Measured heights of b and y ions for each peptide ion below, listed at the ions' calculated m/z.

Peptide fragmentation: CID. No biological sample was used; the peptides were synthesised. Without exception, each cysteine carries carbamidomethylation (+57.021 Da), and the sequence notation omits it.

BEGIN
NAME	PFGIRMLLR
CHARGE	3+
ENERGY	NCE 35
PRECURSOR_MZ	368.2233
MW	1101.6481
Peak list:
144.605, 0.001 [y2++]; 175.119, 0.022 [y1]; 201.147, 0.007 [y3++]; 245.128, 0.074 [b2]; 266.667, 0.006 [y4++];
286.171, 0.015 [b5++]; 288.203, 0.015 [y2]; 302.150, 0.007 [b3]; 344.718, 0.014 [y5++]; 401.260, 0.021 [y6++];
401.287, 0.021 [y3]; 408.233, 0.004 [b7++]; 415.234, 0.004 [b4]; 429.771, 1.000 [y7++]; 464.775, 0.004 [b8++];
503.305, 0.734 [y8++]; 532.328, 0.011 [y4]; 571.335, 0.003 [b5]; 702.376, 0.002 [b6]; 815.460, 0.002 [b7]
END

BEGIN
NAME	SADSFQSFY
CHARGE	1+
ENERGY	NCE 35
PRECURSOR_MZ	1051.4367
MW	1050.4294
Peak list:
329.150, 0.024 [y2]; 361.135, 0.016 [b4]; 416.182, 0.014 [y3]; 508.204, 0.112 [b5]; 544.240, 0.143 [y4];
636.262, 0.211 [b6]; 691.309, 0.043 [y5]; 723.294, 0.248 [b7]; 778.341, 0.021 [y6]; 870.363, 1.000 [b8];
893.368, 0.082 [y7]; 964.405, 0.003 [y8]
END

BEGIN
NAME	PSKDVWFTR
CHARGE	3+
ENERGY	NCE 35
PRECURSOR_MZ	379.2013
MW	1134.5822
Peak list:
138.587, 0.002 [y2++]; 157.097, 0.020 [b3++]; 175.119, 0.040 [y1]; 185.092, 0.036 [b2]; 212.121, 0.067 [y3++];
214.611, 0.021 [b4++]; 264.145, 0.074 [b5++]; 276.167, 0.263 [y2]; 305.161, 0.087 [y4++]; 313.187, 0.034 [b3];
354.695, 0.023 [y5++]; 357.184, 0.340 [b6++]; 412.208, 0.010 [y6++]; 423.235, 1.000 [y3]; 428.214, 0.065 [b4];
430.719, 0.076 [b7++]; 476.256, 0.074 [y7++]; 481.243, 0.017 [b8++]; 519.772, 0.379 [y8++]; 527.282, 0.102 [b5];
609.314, 0.143 [y4]; 708.383, 0.020 [y5]; 713.362, 0.027 [b6]; 823.410, 0.041 [y6]; 860.430, 0.001 [b7];
961.478, 0.001 [b8]
END

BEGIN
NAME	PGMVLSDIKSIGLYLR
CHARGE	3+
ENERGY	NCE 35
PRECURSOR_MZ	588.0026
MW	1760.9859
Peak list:
175.119, 0.022 [y1]; 226.137, 0.005 [y3++]; 282.679, 0.002 [y4++]; 286.122, 0.095 [b3]; 288.203, 0.038 [y2];
311.190, 0.019 [y5++]; 385.190, 0.136 [b4]; 411.248, 0.014 [y7++]; 451.266, 0.068 [y3]; 471.260, 0.027 [b9++];
475.295, 0.226 [y8++]; 498.274, 0.181 [b5]; 514.776, 0.081 [b10++]; 531.837, 1.000 [y9++]; 564.350, 0.100 [y4];
571.318, 0.213 [b11++]; 585.307, 0.001 [b6]; 599.829, 0.008 [b12++]; 621.372, 0.346 [y5]; 632.867, 0.171 [y11++];
656.371, 0.013 [b13++]; 689.409, 0.580 [y12++]; 700.333, 0.390 [b7]; 734.456, 0.139 [y6]; 737.902, 0.027 [b14++];
738.943, 0.440 [y13++]; 794.444, 0.021 [b15++]; 804.463, 0.481 [y14++]; 813.417, 0.097 [b8]; 821.488, 0.410 [y7];
832.974, 0.676 [y15++]; 941.512, 0.052 [b9]; 949.583, 0.035 [y8]; 1028.544, 0.025 [b10]; 1062.667, 0.010 [y9];
1141.629, 0.003 [b11]; 1177.694, 0.003 [y10]; 1198.650, 0.005 [b12]; 1264.726, 0.004 [y11]; 1377.810, 0.002 [y12]
END

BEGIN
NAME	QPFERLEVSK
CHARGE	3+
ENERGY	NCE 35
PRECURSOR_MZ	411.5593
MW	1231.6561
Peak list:
147.113, 0.023 [y1]; 167.110, 0.007 [y3++]; 226.119, 0.003 [b2]; 231.632, 0.021 [y4++]; 234.145, 0.053 [y2];
288.174, 0.030 [y5++]; 333.213, 0.366 [y3]; 366.224, 1.000 [y6++]; 430.745, 0.663 [y7++]; 450.732, 0.003 [b7++];
462.256, 0.281 [y4]; 500.267, 0.045 [b8++]; 502.230, 0.011 [b4]; 504.280, 0.552 [y8++]; 543.783, 0.037 [b9++];
552.806, 0.010 [y9++]; 575.340, 0.053 [y5]; 658.331, 0.004 [b5]
END

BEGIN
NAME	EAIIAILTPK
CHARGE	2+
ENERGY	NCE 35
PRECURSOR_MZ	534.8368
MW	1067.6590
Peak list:
201.087, 0.055 [b2]; 244.166, 0.343 [y2]; 286.194, 0.006 [y5++]; 314.171, 0.094 [b3]; 345.213, 1.000 [y3];
378.255, 0.036 [y7++]; 427.255, 0.065 [b4]; 434.797, 0.048 [y8++]; 458.297, 0.500 [y4]; 470.315, 0.030 [y9++];
498.292, 0.150 [b5]; 571.381, 0.299 [y5]; 611.376, 0.122 [b6]; 642.419, 0.495 [y6]; 724.460, 0.535 [b7];
755.503, 0.238 [y7]; 825.508, 0.200 [b8]; 868.587, 0.071 [y8]; 922.561, 0.018 [b9]; 939.624, 0.016 [y9]
END

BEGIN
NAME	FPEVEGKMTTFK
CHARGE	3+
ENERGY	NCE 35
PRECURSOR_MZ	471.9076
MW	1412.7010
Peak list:
147.113, 0.008 [y1]; 198.118, 0.002 [y3++]; 245.128, 0.046 [b2]; 248.642, 0.001 [y4++]; 294.181, 0.009 [y2];
314.162, 0.011 [y5++]; 374.171, 0.012 [b3]; 394.203, 0.010 [b7++]; 395.229, 0.013 [y3]; 406.720, 0.334 [y7++];
459.723, 0.030 [b8++]; 471.242, 0.001 [y8++]; 473.239, 0.001 [b4]; 496.277, 0.039 [y4]; 510.247, 0.003 [b9++];
520.776, 0.046 [y9++]; 560.771, 0.007 [b10++]; 585.297, 0.354 [y10++]; 602.282, 0.105 [b5]; 627.317, 0.060 [y5];
633.824, 1.000 [y11++]; 634.305, 1.000 [b11++]; 659.304, 0.006 [b6]; 755.412, 0.001 [y6]; 787.398, 0.015 [b7];
812.433, 0.009 [y7]; 918.439, 0.002 [b8]; 941.476, 0.006 [y8]; 1019.487, 0.001 [b9]; 1040.544, 0.009 [y9];
1120.534, 0.002 [b10]; 1169.587, 0.001 [y10]
END

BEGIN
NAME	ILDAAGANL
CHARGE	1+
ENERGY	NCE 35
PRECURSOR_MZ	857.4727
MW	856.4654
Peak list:
246.145, 0.005 [y2]; 317.182, 0.009 [y3]; 342.202, 0.039 [b3]; 374.203, 0.021 [y4]; 413.239, 0.023 [b4];
445.241, 0.148 [y5]; 484.277, 0.234 [b5]; 516.278, 0.099 [y6]; 541.298, 0.133 [b6]; 612.335, 1.000 [b7];
631.305, 0.122 [y7]; 726.378, 0.579 [b8]; 744.389, 0.054 [y8]
END

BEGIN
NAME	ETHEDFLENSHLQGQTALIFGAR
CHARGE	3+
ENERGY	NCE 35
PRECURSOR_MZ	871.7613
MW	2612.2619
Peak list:
246.156, 0.015 [y2]; 282.169, 0.009 [y5++]; 303.178, 0.057 [y3]; 368.156, 0.057 [b3]; 374.229, 0.031 [y7++];
380.151, 0.017 [b6++]; 450.246, 0.291 [y4]; 497.199, 0.071 [b4]; 501.214, 0.023 [b8++]; 517.293, 0.047 [y10++];
558.236, 0.053 [b9++]; 563.330, 0.205 [y5]; 581.322, 0.054 [y11++]; 601.752, 0.042 [b10++]; 612.226, 0.119 [b5];
637.864, 0.125 [y12++]; 670.281, 0.138 [b11++]; 676.414, 0.229 [y6]; 706.394, 0.145 [y13++]; 726.823, 0.207 [b12++];
747.451, 0.220 [y7]; 749.910, 0.192 [y14++]; 759.294, 0.130 [b6]; 790.852, 0.169 [b13++]; 806.931, 0.228 [y15++];
819.363, 0.096 [b14++]; 848.499, 0.378 [y8]; 871.453, 0.023 [y16++]; 883.392, 0.085 [b15++]; 927.995, 0.631 [y17++];
933.916, 0.051 [b16++]; 969.435, 0.130 [b17++]; 976.557, 0.138 [y9]; 1001.421, 0.479 [b8]; 1001.529, 0.479 [y18++];
1025.977, 0.102 [b18++]; 1033.579, 0.607 [y10]; 1059.042, 1.000 [y19++]; 1082.519, 0.151 [b19++]; 1115.464, 0.294 [b9];
1123.564, 0.762 [y20++]; 1161.637, 0.435 [y11]; 1184.564, 0.088 [b21++]; 1202.496, 0.080 [b10]; 1220.082, 0.021 [b22++];
1242.617, 0.029 [y22++]; 1274.722, 0.180 [y12]; 1339.555, 0.045 [b11]; 1411.781, 0.035 [y13]; 1452.639, 0.006 [b12];
1498.812, 0.021 [y14]; 1580.698, 0.009 [b13]; 1937.862, 0.007 [b17]
END

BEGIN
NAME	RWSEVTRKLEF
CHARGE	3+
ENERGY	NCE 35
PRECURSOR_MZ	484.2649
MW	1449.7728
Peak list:
166.086, 0.179 [y1]; 172.097, 0.003 [b2++]; 268.658, 0.003 [y4++]; 280.135, 0.008 [b4++]; 295.129, 0.020 [y2];
329.669, 0.008 [b5++]; 343.188, 0.031 [b2]; 346.708, 0.006 [y5++]; 380.193, 0.171 [b6++]; 397.232, 0.054 [y6++];
408.213, 0.022 [y3]; 430.220, 0.035 [b3]; 446.766, 0.354 [y7++]; 458.243, 0.221 [b7++]; 511.287, 0.007 [y8++];
522.291, 0.155 [b8++]; 536.308, 0.020 [y4]; 554.803, 0.007 [y9++]; 559.262, 0.437 [b4]; 578.833, 0.261 [b9++];
643.354, 1.000 [b10++]; 647.843, 0.049 [y10++]; 658.331, 0.052 [b5]; 692.409, 0.022 [y5]; 759.378, 0.009 [b6];
793.457, 0.041 [y6]; 892.525, 0.009 [y7]; 915.480, 0.006 [b7]; 1021.568, 0.001 [y8]; 1108.600, 0.005 [y9];
1294.679, 0.001 [y10]
END

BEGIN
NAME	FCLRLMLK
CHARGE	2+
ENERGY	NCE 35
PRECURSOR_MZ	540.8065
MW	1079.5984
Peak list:
252.664, 0.001 [y4++]; 260.197, 0.119 [y2]; 308.106, 0.094 [b2]; 345.691, 0.013 [b5++]; 387.257, 0.018 [y6++];
391.237, 0.049 [y3]; 411.212, 0.061 [b6++]; 421.190, 0.016 [b3]; 467.272, 0.223 [y7++]; 467.754, 0.223 [b7++];
504.321, 0.079 [y4]; 577.292, 0.095 [b4]; 660.423, 0.104 [y5]; 690.376, 0.104 [b5]; 773.507, 0.324 [y6];
821.416, 0.576 [b6]; 933.537, 0.125 [y7]; 934.500, 1.000 [b7]
END

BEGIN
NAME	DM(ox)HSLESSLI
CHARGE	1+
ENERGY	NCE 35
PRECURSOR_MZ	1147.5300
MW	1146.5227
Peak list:
332.218, 0.001 [y3]; 400.129, 0.032 [b3]; 419.250, 0.004 [y4]; 487.161, 0.077 [b4]; 600.245, 0.114 [b5];
661.377, 0.012 [y6]; 729.287, 0.473 [b6]; 748.409, 0.029 [y7]; 816.319, 0.277 [b7]; 885.468, 0.607 [y8];
903.351, 0.270 [b8]; 1016.435, 1.000 [b9]; 1032.503, 0.467 [y9]
END

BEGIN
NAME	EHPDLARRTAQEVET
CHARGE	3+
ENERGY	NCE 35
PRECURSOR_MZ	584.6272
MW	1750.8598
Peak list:
249.108, 0.174 [y2]; 267.109, 0.091 [b2]; 348.177, 0.005 [y3]; 364.162, 0.001 [b3]; 467.235, 0.002 [y8++];
477.219, 0.002 [y4]; 479.188, 0.011 [b4]; 488.260, 0.001 [b8++]; 545.286, 0.145 [y9++]; 574.302, 0.011 [b10++];
580.805, 0.001 [y10++]; 592.273, 0.001 [b5]; 637.347, 0.053 [y11++]; 638.331, 0.019 [b11++]; 694.860, 0.045 [y12++];
702.853, 0.040 [b12++]; 743.386, 1.000 [y13++]; 752.387, 0.077 [b13++]; 777.362, 0.003 [y7]; 811.916, 0.002 [y14++];
816.908, 0.333 [b14++]; 819.411, 0.010 [b7]; 933.464, 0.002 [y8]
END

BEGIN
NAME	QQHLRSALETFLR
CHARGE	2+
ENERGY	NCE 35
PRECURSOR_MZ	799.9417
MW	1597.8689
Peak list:
257.124, 0.009 [b2]; 288.203, 0.071 [y2]; 394.183, 0.044 [b3]; 411.222, 0.078 [b7++]; 425.245, 0.021 [y7++];
435.271, 0.071 [y3]; 507.267, 0.048 [b4]; 532.286, 0.049 [b9++]; 536.319, 1.000 [y4]; 582.810, 0.077 [b10++];
603.354, 0.166 [y10++]; 656.344, 0.153 [b11++]; 663.369, 0.453 [b5]; 665.362, 0.124 [y5]; 671.883, 0.404 [y11++];
712.886, 0.204 [b12++]; 750.401, 0.479 [b6]; 821.438, 0.067 [b7]; 849.483, 0.176 [y7]; 934.522, 0.147 [b8];
936.515, 0.475 [y8]; 1063.564, 0.776 [b9]; 1092.616, 0.057 [y9]; 1164.612, 0.047 [b10]; 1205.700, 0.019 [y10];
1311.680, 0.087 [b11]; 1342.759, 0.029 [y11]; 1424.765, 0.406 [b12]; 1470.818, 0.006 [y12]
END